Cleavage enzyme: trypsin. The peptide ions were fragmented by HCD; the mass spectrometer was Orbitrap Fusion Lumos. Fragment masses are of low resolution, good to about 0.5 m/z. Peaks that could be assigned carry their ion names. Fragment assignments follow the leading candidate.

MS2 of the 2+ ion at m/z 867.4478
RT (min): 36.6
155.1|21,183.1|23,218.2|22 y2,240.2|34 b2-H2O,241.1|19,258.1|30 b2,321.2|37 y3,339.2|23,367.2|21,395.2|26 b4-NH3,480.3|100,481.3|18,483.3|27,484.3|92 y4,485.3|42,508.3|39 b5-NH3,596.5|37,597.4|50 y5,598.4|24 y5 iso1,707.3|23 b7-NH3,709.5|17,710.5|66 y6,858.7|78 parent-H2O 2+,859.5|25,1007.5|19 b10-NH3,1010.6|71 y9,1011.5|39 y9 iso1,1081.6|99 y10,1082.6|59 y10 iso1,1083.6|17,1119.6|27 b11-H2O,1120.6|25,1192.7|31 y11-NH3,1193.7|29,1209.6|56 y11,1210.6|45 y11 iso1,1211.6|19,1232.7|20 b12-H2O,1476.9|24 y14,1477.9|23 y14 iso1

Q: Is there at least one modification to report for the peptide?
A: No, none to report.

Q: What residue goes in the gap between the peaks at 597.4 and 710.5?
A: Observed difference: 113.1. Matching residue: leucine or isoleucine (L/I). Residue mass: 113.1.

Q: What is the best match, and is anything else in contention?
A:
* QEGPIQASNVLIYCAK, 0.99

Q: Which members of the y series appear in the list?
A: y2, y3, y4, y5, y6, y9, y10, y11 and y14.

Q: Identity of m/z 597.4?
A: mz=597.4; ion=y5; description=the last 5 residues (IYCAK), charge 1+

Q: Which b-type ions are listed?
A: b2.